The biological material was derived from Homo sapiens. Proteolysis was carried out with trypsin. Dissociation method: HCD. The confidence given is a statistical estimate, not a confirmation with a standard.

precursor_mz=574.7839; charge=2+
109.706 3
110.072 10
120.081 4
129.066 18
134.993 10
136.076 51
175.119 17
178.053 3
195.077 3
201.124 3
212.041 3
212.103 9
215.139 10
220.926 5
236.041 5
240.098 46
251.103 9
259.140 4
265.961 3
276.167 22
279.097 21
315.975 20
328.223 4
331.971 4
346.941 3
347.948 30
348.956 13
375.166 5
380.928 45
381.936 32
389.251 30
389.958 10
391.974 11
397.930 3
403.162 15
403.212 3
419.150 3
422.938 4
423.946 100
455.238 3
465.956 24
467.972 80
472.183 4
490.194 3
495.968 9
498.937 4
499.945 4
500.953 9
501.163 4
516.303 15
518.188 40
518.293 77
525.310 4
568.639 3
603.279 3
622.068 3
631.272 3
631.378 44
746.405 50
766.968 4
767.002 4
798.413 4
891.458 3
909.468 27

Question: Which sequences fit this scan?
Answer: [-17.0265]-QQYDIEITR (0.99)

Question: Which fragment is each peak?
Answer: 136.076: Y immonium | 175.119: y1 | 212.103: a2 | 215.139: int IT | 240.098: b2 | 251.103: int YD-CO | 259.140: y2-NH3 | 276.167: y2 | 279.097: int YD | 375.166: a3 | 389.251: y3 | 403.162: b3 | 455.238: y7++ | 490.194: a4 | 501.163: b4-NH3 | 518.188: b4 | 518.293: y4 | 603.279: a5 | 631.272: b5 | 631.378: y5 | 746.405: y6 | 891.458: y7-H2O | 909.468: y7

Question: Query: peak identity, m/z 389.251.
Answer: m/z 389.251 is due to y3, that is, the last 3 residues (ITR), charge 1+.

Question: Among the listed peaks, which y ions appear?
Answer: y1, y2, y3, y4, y5, y6 and y7.

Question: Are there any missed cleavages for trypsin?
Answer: Count: 0.